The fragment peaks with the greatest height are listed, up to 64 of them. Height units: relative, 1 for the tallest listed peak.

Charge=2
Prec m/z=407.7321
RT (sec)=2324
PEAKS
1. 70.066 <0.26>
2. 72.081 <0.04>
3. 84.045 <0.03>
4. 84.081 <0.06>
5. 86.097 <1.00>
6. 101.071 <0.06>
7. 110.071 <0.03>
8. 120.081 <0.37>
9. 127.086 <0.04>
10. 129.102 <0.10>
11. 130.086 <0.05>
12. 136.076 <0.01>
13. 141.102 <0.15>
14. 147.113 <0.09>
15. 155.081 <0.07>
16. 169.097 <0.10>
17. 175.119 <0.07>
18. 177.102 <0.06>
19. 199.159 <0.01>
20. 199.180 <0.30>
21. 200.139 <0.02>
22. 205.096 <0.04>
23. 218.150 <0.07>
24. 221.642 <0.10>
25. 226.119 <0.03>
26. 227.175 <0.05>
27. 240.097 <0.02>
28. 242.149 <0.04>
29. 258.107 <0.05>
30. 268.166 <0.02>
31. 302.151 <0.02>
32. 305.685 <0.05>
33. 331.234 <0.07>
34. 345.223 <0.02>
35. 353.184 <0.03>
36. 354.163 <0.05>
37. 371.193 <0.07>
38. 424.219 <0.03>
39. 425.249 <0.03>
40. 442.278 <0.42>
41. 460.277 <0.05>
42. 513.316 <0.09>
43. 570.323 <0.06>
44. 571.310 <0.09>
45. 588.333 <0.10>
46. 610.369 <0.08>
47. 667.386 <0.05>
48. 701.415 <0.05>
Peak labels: 70.066 -> immonium P, 86.097 -> immonium L/I, 120.081 -> immonium F, 127.086 -> GP-CO internal, 141.102 -> PA-CO internal, 155.081 -> GP internal, 169.097 -> PA internal, 175.119 -> y1, 177.102 -> a2, 205.096 -> b2, 221.642 -> y4^2, 226.119 -> GPA internal, 268.166 -> PGI internal, 302.151 -> b3, 305.685 -> y6^2, 345.223 -> y3, 425.249 -> y4-NH3, 442.278 -> y4, 513.316 -> y5, 610.369 -> y6, 667.386 -> y7
First choice: FGPAPGIR (confidence 99%)
Formula: C38H59N11O9
Precursor mass error: -0.1 ppm
Explained intensity: 65%
Cleavages seen: 6 of 7
Measured neutral mass: 813.450 Da

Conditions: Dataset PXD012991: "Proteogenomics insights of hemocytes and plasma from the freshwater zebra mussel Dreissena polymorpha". The sample comes from Dreissena polymorpha. For digestion, trypsin was used. The data come from Q Exactive.